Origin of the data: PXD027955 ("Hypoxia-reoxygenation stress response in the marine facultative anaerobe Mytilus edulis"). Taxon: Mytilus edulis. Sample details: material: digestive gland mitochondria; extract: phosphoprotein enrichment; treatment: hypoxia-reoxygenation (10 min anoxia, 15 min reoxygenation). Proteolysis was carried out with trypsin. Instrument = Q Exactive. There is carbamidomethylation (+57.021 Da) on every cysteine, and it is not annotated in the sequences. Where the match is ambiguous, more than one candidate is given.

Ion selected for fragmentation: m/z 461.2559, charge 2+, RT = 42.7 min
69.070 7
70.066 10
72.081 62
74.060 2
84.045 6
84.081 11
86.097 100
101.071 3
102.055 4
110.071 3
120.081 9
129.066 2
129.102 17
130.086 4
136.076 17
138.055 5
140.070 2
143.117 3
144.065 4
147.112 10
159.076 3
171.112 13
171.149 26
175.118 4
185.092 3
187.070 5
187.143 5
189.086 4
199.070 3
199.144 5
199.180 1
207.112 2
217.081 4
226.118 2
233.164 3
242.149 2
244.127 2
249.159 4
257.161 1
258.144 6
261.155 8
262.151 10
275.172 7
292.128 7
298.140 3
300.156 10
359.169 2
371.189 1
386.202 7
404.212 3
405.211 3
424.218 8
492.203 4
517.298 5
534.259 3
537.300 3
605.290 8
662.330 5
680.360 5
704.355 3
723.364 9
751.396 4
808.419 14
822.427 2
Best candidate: IGAYLEQK, 99%
Calculated mass: 920.4967 Da
Bond coverage: 7 of 7
Source protein: EFR3 (MEDL_44785, A0A8S3TLF2)
Residues: 52-59
Organism: Mytilus edulis
Observed mass: 920.497 Da
Residues the ladder does not order: none
Peak identities: immonium E-H2O at 84.05, immonium K-NH3 at 84.08, immonium L/I at 86.10, immonium Q at 101.07, immonium E at 102.06, y1-H2O at 129.10, y1-NH3 at 130.09, immonium Y at 136.08, a2 at 143.12, y1 at 147.11, b2 at 171.11, b3 at 242.15, y2-H2O at 257.16, y2-NH3 at 258.14, y2 at 275.17, int(GAY) at 292.13, int(LEQ) at 371.19, y3-H2O at 386.20, y3 at 404.21, b4 at 405.21, y4 at 517.30, y5 at 680.36, y6 at 751.40, y7 at 808.42